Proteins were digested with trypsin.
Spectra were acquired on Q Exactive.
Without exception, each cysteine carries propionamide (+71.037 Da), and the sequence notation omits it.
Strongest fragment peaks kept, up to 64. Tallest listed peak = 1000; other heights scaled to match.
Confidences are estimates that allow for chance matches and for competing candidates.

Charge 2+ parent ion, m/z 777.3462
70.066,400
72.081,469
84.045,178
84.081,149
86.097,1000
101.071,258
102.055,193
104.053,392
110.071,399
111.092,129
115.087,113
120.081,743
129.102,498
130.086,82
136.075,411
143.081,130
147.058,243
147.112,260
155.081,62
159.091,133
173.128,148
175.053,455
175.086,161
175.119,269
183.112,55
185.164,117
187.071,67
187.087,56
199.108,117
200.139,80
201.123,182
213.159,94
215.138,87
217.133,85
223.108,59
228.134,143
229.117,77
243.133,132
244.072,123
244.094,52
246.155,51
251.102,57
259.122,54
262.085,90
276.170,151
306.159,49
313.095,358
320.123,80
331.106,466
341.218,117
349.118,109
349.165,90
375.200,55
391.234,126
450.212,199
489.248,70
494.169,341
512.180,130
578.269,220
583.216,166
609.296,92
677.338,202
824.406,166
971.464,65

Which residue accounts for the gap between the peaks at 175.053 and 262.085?
The gap equals 87.032 and corresponds to serine (S), which has a residue mass of 87.032.

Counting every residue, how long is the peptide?
Residue count: 12.

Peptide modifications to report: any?
Yes. Modification entry: carbamylation on the N-terminus.

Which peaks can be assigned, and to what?
y1 +R	175.119
y2 +C	349.165
y3 +T	450.212
y4 +Q	578.269
y5 +V	677.338
y6 +F	824.406
b1 +[Carbamyl]-M	175.053
b2 +S	262.085
b3 +S	349.118
b4 +Y	512.180
b5 +A	583.216
b2-H2O	244.072
b3-H2O	331.106
b4-H2O	494.169
a1	147.058
internal-VQ-CO	200.139
internal-SY-CO	223.108
internal-VQ	228.134
internal-SY	251.102
internal-FVQ	375.200
imm V	72.081
imm Q-NH3	84.045
imm Q	101.071
imm M	104.053
imm F	120.081
imm Y	136.075

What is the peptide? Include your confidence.
[Carbamyl]-MSSYAFFVQTCR
Match confidence: 0.90

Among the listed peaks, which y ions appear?
y1, y2, y3, y4, y5 and y6.

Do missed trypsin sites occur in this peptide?
No.

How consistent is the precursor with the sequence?
Calculation gives m/z 777.3474, hence an error of -1.6 ppm.